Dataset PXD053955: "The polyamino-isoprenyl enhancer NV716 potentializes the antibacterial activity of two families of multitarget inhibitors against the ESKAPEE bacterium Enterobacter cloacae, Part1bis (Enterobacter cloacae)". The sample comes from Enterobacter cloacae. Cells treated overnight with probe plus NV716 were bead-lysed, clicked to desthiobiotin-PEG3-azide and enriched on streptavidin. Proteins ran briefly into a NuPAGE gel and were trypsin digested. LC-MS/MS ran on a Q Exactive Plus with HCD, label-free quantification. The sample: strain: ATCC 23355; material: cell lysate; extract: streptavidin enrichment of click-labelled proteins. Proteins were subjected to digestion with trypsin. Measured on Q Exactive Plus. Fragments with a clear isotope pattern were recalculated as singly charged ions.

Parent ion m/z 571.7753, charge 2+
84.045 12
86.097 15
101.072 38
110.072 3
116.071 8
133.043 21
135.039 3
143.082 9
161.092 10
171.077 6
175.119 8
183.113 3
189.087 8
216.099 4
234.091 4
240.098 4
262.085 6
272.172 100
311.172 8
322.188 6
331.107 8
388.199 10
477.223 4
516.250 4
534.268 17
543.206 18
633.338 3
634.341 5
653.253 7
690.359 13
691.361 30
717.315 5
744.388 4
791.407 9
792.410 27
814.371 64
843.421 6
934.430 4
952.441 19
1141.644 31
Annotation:
mz,ion
84.045,Imm-E-H2O
86.097,Imm-L/I
101.072,Imm-Q
175.119,y1
183.113,b2-H2O
272.172,y2
311.172,b3-H2O
543.206,internal PGGSED
717.315,y7
814.371,y8
Candidate peptides:
  LSQPGGSEDPR [very high]
Mods: none | Precursor error: -0.3 ppm | Bond coverage: 4 of 10 | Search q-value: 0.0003 | Species: Enterobacter cloacae | Neutral mass: 1141.536 Da